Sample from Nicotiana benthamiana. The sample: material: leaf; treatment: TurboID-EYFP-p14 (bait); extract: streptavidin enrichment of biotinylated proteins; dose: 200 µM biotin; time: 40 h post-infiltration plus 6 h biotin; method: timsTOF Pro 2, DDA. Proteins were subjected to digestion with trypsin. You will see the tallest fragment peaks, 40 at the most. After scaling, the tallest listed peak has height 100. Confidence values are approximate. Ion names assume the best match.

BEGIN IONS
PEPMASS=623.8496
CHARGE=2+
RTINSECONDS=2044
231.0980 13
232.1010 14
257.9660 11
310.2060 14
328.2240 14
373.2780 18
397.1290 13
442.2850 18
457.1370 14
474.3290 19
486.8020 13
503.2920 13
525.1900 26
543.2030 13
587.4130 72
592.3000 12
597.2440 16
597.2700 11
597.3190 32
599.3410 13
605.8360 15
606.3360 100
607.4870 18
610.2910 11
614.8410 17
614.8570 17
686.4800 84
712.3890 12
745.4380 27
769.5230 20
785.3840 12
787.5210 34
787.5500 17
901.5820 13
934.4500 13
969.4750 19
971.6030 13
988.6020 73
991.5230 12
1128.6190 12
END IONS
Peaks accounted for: {"y3": 373.28, "y4": 474.33, "y5": 587.41, "y6": 686.48, "y7": 787.52, "y8": 901.58, "y9": 988.60, "y7-H2O": 769.52, "y8-H2O++": 442.29, "b5-H2O": 543.20, "b9-H2O": 969.48, "a2": 231.10, "prec-H2O++": 614.84, "internal LTL": 328.22}
Proposed peptides:
1. EESNTVLTLLK [0.99]
Calculated mass: 1245.6816 Da
Explained intensity: 47%
Bond coverage: 7 of 10
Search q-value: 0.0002
Neutral mass: 1245.685 Da